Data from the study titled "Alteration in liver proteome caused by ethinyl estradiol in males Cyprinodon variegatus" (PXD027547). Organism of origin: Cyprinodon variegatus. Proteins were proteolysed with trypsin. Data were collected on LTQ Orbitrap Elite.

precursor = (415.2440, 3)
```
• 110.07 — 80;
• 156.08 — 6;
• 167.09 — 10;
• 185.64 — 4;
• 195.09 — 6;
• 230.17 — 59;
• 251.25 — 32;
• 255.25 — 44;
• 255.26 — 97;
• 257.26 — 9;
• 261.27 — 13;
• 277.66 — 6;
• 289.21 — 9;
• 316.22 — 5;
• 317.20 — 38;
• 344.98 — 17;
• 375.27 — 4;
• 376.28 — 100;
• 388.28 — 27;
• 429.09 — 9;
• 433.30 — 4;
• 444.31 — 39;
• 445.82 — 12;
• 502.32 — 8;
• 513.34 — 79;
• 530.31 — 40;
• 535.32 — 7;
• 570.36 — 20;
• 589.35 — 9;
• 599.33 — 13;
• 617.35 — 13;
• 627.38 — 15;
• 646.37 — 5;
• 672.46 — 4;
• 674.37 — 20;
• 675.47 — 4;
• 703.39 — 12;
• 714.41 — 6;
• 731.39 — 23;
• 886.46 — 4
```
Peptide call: (tmt)-SVNSGGHK(tmt) (99%)
Formula: C47[13C]8H92N14[15N]2O16 | Theoretical neutral mass: 1242.7086 Da | Precursor mass error: +1.2 ppm | Intensity explained: 65% | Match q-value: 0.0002 | Protein match: Non-selective voltage-gated ion channel VDAC3 (A0A3Q2EEF7) | Location: 306-313 | Organism: Cyprinodon variegatus | Precursor neutral mass: 1242.710 Da | Order not fixed by the main ion series: V2-N3
Peaks accounted for:
* 376.28 = y1
* 513.34 = y2
* 570.36 = y3
* 627.38 = y4
* 714.41 = y5
* 317.20 = b1
* 530.31 = b3
* 617.35 = b4
* 674.37 = b5
* 731.39 = b6
* 599.33 = b4-18
* 289.21 = a1
* 388.28 = a2
* 502.32 = a3
* 589.35 = a4
* 646.37 = a5
* 703.39 = a6
* 167.09 = GH-28 internal
* 195.09 = GH internal
* 110.07 = immonium H
* 230.17 = cleaved tag